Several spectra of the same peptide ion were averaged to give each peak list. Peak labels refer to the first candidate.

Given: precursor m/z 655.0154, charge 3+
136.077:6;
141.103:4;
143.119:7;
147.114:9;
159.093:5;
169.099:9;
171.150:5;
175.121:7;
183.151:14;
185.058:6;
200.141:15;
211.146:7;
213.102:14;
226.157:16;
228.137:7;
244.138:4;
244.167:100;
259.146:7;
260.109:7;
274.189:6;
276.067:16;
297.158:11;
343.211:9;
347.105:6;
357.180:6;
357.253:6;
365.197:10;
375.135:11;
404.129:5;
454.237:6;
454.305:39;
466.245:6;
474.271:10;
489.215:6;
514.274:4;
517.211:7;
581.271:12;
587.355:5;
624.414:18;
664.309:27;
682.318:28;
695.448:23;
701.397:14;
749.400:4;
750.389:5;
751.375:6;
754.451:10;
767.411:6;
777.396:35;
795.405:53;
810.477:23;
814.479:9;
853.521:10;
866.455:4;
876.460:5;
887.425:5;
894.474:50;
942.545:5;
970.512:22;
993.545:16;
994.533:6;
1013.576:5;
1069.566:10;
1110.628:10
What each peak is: 147.11 -> y1 +K, 244.17 -> y2 +P, 357.25 -> y3 +I, 454.31 -> y4 +P, 624.41 -> y6 +GL, 695.45 -> y7 +A, 810.48 -> y8 +D, 970.51 -> y9 +C[Carbamidomethyl], 749.40 -> y14^2, 228.14 -> b2 +[Carbamidomethyl]-LG, 365.20 -> b3 +H, 466.25 -> b4 +T, 581.27 -> b5 +D, 682.32 -> b6 +T, 795.41 -> b7 +L, 894.47 -> b8 +V, 993.55 -> b9 +V, 226.16 -> y2-H2O, 664.31 -> b6-H2O, 777.40 -> b7-H2O, 876.46 -> b8-H2O, 143.12 -> a1, 200.14 -> a2, 767.41 -> a7, 183.15 -> internal-LP-CO, 211.15 -> internal-LP, 260.11 -> internal-VC[Carbamidomethyl], 276.07 -> internal-C[Carbamidomethyl]D, 347.11 -> internal-C[Carbamidomethyl]DA, 357.18 -> internal-DAGL, 375.14 -> internal-VC[Carbamidomethyl]D, 404.13 -> internal-C[Carbamidomethyl]DAG, 994.53 -> b9+i
Proposed sequence: [Carbamidomethyl]-LGHTDTLVVC[Carbamidomethyl]DAGLPIPK, likely or LGH[Carbamidomethyl]TDTLVVC[Carbamidomethyl]DAGLPIPK, unlikely
Protein: D-ribose pyranase (rbsD, P04982); Organism: Escherichia coli

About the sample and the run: In terms of species, the sample is from Escherichia coli. Precursor fragmentation: HCD.